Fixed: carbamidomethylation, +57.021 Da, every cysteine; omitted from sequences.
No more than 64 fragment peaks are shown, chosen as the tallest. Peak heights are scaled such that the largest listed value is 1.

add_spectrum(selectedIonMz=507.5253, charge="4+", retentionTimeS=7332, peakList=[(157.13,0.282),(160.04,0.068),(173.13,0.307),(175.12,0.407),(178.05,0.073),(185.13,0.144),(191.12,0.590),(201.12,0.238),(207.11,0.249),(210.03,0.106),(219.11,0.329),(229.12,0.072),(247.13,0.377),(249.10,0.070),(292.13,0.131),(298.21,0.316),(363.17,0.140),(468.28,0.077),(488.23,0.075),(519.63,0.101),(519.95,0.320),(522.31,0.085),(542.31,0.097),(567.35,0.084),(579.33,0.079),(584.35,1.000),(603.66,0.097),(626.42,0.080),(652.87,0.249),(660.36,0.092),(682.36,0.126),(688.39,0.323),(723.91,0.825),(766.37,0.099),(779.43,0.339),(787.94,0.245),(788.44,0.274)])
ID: FAAYQAAHPELAAELLRR 90%
Mods: none; Molecular formula: C92H143N27O25; Calculated mass: 2026.0748 Da; Explained intensity: 63%; Bond coverage: 7 of 17; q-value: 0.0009; Source protein: Transketolase (tktA, Q9I5Y8); Position in protein: 310-327; Species: Pseudomonas aeruginosa; Order not fixed by the main ion series: F1-A2, A3-Y4, P9-R17
Assignments:
- y(10)^2+, 584.35
- y(13)^2+, 723.91
- a(2), 191.12
- y(1), 175.12
- y(14)-17^2+, 779.43
- b(2), 219.11
- y(12)^2+, 688.39
- int. LA-28, 157.13
- y(14)^2+ isotope, 788.44
- y(11)^2+, 652.87
- y(14)^2+, 787.94
- int. LA, 185.13
- int. AYQ, 363.17
- int. YQ, 292.13
- y(16)^3+, 603.66

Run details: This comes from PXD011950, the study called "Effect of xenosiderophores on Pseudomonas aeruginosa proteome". Biological source: Pseudomonas aeruginosa PAO1. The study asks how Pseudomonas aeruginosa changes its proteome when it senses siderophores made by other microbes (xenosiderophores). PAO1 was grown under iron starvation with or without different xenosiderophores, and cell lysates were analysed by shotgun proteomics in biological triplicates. Conditions of this sample: strain: PAO1; material: cell lysate; medium: iron-starvation medium. The protein sample was treated with trypsin for digestion. Spectrometer: Q Exactive.